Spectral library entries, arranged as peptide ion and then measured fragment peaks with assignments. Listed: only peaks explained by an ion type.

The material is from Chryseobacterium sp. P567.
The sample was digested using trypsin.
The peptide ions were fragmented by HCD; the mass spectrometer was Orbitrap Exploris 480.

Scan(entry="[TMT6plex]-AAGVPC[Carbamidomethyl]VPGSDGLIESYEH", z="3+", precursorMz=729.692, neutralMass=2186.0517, ions={110.071: (14, "immonium H"), 133.043: (2, "immonium C(cam)"), 136.076: (7, "immonium Y"), 155.082: (8, "int(PG)"), 156.077: (28, "y1"), 230.096: (10, "int(PC[Carbamidomethyl]-CO)"), 230.170: (9, "intact tag"), 242.113: (5, "int(PGS)"), 258.091: (12, "int(PC[Carbamidomethyl])"), 267.109: (6, "y2-H2O"), 285.119: (5, "y2"), 286.140: (2, "int(DGL)"), 301.207: (4, "b1"), 357.139: (10, "int(PGSD)"), 372.245: (5, "b2"), 414.162: (4, "int(PGSDG)"), 429.266: (26, "b3"), 448.183: (3, "y3"), 500.339: (20, "a4"), 527.246: (7, "int(PGSDGL)"), 528.334: (100, "b4"), 535.215: (7, "y4"), 646.246: (4, "y5-H2O"), 652.293: (5, "y12++"), 664.256: (8, "y5"), 757.422: (9, "a6"), 777.340: (6, "y6"), 785.417: (31, "b6"), 856.490: (8, "a7"), 884.486: (10, "b7"), 947.445: (5, "y8"), 1062.475: (2, "y9"), 1149.506: (4, "y10"), 1206.530: (5, "y11"), 1285.569: (2, "y12-H2O"), 1303.580: (12, "y12")})
Estimated confidence: 99%

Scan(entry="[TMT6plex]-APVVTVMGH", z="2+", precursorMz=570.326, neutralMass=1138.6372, ions={110.071: (54, "immonium H"), 156.077: (100, "y1"), 169.133: (3, "int(PV-CO)"), 173.128: (2, "int(VT-CO)"), 183.113: (2, "int(VT-H2O)"), 195.087: (13, "y2-H2O"), 197.128: (5, "int(PV)"), 201.124: (2, "int(VT)"), 213.098: (62, "y2"), 230.170: (19, "intact tag"), 273.212: (11, "a1"), 296.197: (5, "int(PVV)"), 301.207: (28, "b1"), 326.127: (2, "y3-H2O"), 344.138: (19, "y3"), 397.244: (4, "int(PVVT)"), 398.260: (3, "b2"), 443.206: (3, "y4"), 469.333: (7, "a3"), 497.328: (27, "b3"), 544.254: (3, "y5"), 561.320: (1, "precursor-H2O++"), 568.401: (7, "a4"), 596.397: (37, "b4"), 669.449: (4, "a5"), 679.433: (23, "b5-H2O"), 697.444: (59, "b5"), 768.517: (8, "a6"), 778.501: (12, "b6-H2O"), 796.512: (30, "b6"), 839.445: (2, "y8"), 899.555: (2, "a7"), 927.552: (16, "b7"), 984.573: (14, "b8")})
Estimated confidence: 99%

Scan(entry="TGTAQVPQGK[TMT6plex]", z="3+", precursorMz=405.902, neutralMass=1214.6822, ions={141.066: (5, "b2-H2O"), 159.077: (12, "b2"), 230.114: (5, "int(GTA)"), 230.170: (77, "intact tag"), 242.113: (14, "b3-H2O"), 260.124: (14, "b3"), 272.669: (5, "y3-NH3++"), 301.151: (7, "int(TAQ)"), 313.151: (20, "b4-H2O"), 321.195: (21, "y4-NH3++"), 329.708: (30, "y4++"), 331.162: (9, "b4"), 376.276: (48, "y1"), 433.298: (100, "y2"), 441.210: (19, "b5-H2O"), 459.220: (9, "b5"), 540.278: (6, "b6-H2O"), 544.329: (34, "y3-NH3"), 561.356: (44, "y3"), 658.409: (42, "y4")})
Estimated confidence: 99%

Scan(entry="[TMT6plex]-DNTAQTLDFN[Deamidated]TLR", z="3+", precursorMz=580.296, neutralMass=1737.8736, ions={120.081: (42, "immonium F"), 158.093: (11, "y1-NH3"), 175.119: (45, "y1"), 187.144: (19, "int(TL-CO)"), 215.139: (12, "int(TL)"), 230.170: (53, "intact tag"), 288.204: (10, "y2"), 345.199: (13, "b1"), 389.251: (94, "y3"), 459.239: (25, "b2"), 504.277: (40, "y4"), 532.292: (24, "a3"), 542.277: (28, "b3-H2O"), 560.288: (100, "b3"), 603.328: (20, "a4"), 631.324: (82, "b4"), 651.345: (68, "y5"), 759.383: (39, "b5"), 766.372: (58, "y6"), 842.420: (16, "b6-H2O"), 860.428: (12, "b6"), 879.453: (16, "y7"), 980.500: (16, "y8")})
Estimated confidence: 99%

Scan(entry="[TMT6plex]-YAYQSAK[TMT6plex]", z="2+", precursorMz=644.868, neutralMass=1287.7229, ions={136.076: (7, "immonium Y"), 230.170: (100, "intact tag"), 365.239: (9, "a1"), 376.276: (33, "y1"), 393.234: (21, "b1"), 447.313: (9, "y2"), 464.271: (15, "b2"), 534.345: (18, "y3"), 662.404: (11, "y4"), 755.393: (8, "b4"), 825.469: (10, "y5"), 842.422: (6, "b5"), 896.507: (15, "y6")})
Estimated confidence: 99%